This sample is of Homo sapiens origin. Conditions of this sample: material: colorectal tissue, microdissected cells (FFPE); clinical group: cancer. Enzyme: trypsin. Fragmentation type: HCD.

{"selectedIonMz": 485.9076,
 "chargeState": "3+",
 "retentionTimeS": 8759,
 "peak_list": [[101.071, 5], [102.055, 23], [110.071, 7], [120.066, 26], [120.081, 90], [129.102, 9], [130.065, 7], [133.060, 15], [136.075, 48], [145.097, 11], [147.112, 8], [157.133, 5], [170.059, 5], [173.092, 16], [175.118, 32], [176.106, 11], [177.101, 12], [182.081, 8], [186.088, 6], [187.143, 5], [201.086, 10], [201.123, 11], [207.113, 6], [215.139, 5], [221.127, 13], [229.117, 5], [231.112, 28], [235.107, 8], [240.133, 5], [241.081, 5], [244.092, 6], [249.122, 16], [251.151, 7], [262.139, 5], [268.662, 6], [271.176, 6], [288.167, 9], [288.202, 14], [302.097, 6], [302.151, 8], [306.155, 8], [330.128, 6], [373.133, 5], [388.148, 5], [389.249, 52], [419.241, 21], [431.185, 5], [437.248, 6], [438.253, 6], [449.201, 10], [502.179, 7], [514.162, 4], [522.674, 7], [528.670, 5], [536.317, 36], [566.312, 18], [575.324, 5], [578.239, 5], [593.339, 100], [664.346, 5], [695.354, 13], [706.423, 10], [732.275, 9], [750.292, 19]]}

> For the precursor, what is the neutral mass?
It is 1454.701 Da, since (m/z − 1.00728) × 3 gives that value.

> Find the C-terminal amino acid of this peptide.
Arginine (R)

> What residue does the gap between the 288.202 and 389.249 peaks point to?
A gap of 101.047 fits threonine (T), residue mass 101.048.

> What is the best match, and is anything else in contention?
1. FTAEEGDLGFTLR: 99%

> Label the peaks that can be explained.
- imm E, 102.055
- imm F, 120.081
- internal-TA-CO, 145.097
- internal-TA, 173.092
- y1, 175.118
- internal-TL-CO, 187.143
- internal-AE, 201.086
- internal-DL-CO, 201.123
- internal-TL, 215.139
- a2, 221.127
- internal-DL, 229.117
- b2-H2O, 231.112
- b2, 249.122
- y4++, 268.662
- y2-NH3, 271.176
- y5-H2O++, 288.167
- y2, 288.202
- internal-EGD, 302.097
- b3-H2O, 302.151
- internal-AEE, 330.128
- y3, 389.249
- b4, 449.201
- y4, 536.317
- y5-H2O, 575.324
- b5, 578.239
- y5, 593.339
- y6, 706.423
- b7-H2O, 732.275
- b7, 750.292

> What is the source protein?
Putative rhophilin-2-like protein RHPN2P1 (RHPN2P1, A8MT19), residues 416 to 428 (not unique: other genes encoding it, 1).

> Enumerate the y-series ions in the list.
y1, y2, y3, y4, y5 and y6.

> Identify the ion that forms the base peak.
The peak at m/z 593.339 is assigned to y5, which represents the last 5 residues (GFTLR), charge 1+.

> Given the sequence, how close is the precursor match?
The m/z calculates to 485.9087, so the error is -2.2 ppm.